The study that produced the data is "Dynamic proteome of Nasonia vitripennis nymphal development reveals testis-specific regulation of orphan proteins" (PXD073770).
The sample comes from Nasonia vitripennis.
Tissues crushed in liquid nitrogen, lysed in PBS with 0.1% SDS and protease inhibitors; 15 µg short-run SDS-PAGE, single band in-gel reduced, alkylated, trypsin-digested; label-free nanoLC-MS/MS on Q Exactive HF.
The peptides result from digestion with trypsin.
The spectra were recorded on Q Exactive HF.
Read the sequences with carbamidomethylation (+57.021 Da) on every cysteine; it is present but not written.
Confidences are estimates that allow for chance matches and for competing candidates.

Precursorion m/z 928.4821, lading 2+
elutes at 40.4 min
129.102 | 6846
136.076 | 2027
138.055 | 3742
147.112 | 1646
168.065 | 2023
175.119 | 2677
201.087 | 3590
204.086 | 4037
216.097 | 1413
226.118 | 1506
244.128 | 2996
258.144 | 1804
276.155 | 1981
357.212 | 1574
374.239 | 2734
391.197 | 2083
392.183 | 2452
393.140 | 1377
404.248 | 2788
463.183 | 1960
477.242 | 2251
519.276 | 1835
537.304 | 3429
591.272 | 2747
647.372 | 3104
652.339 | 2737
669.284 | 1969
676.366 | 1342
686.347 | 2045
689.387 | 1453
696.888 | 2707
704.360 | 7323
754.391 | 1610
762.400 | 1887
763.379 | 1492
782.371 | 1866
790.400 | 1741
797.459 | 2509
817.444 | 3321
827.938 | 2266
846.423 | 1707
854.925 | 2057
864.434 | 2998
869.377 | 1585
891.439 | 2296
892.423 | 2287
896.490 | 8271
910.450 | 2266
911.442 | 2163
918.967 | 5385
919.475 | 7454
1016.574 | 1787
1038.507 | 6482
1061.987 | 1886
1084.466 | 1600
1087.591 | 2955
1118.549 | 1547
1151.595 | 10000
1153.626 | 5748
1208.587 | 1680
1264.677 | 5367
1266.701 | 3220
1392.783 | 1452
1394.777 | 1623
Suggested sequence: M(ox)DKAQIHDIVLVGGSTR
How sure: strong
Next best: none
Modified residues: oxidation on M1
Theoretical neutral mass: 1854.9622 Da
Precursor error: -6.8 ppm
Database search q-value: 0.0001
Observed mass: 1854.950 Da
Order not shown by the fragments: M1-D2, K3-A4, D8-V10, L11-V12, G13-T16
Peak identities: 175.12: y1, 477.24: y5, 689.39: y7, 1016.57: y10, 1153.63: y11, 1266.70: y12, 1394.78: y13, 797.46: y15++, 896.49: precursor-CH4SO++, 919.48: precursor-H2O++